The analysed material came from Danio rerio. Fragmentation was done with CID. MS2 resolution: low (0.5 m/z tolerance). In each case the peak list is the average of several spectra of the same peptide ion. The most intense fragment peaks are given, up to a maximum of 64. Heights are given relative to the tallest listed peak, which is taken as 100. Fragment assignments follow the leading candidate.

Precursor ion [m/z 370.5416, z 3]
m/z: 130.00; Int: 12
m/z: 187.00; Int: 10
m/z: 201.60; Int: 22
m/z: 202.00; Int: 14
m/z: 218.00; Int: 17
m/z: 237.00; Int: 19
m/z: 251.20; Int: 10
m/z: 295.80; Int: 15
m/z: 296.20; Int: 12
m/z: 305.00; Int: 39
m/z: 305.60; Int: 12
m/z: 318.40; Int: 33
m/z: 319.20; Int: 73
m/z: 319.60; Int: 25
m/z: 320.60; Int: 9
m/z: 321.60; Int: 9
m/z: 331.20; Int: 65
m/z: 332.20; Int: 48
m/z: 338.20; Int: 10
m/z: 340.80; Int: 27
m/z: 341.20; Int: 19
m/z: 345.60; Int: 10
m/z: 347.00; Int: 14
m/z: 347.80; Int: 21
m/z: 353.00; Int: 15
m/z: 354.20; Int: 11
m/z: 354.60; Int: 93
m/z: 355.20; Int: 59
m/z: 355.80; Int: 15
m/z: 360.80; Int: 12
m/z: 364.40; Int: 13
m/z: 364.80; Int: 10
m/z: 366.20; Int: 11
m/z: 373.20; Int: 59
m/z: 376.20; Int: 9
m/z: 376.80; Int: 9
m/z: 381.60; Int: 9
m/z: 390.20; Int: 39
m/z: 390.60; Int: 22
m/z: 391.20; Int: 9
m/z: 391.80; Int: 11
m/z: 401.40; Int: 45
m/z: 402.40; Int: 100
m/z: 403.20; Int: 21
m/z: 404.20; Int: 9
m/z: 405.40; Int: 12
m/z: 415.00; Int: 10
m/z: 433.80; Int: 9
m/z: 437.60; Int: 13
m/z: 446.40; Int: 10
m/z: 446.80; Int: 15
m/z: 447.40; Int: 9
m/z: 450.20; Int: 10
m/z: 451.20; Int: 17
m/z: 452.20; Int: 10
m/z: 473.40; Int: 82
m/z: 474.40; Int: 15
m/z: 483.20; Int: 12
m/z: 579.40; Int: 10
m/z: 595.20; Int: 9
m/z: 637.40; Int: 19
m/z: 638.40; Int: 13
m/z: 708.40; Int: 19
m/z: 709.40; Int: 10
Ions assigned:
- 218.00: y2 +AK
- 331.20: y3 +L
- 402.40: y4 +A
- 473.40: y5 +A
- 251.20: b2 +IH
- 451.20: b4 +EA
- 637.40: b5 +W
- 319.20: b5++
- 708.40: b6 +A
- 354.60: b6++
- 390.20: b7++ +A
- 446.80: b8++ +L
- 364.80: precursor-H2O+++
- 403.20: y4 isotope
- 474.40: y5 isotope
- 709.40: b6 isotope
Sequence: IHEAWAALAK (0.99)
Calculated monoisotopic mass: 1108.6029 Da
Intensity explained: 42%
Order taken from the database: I1-H2, E3-A4, A9-K10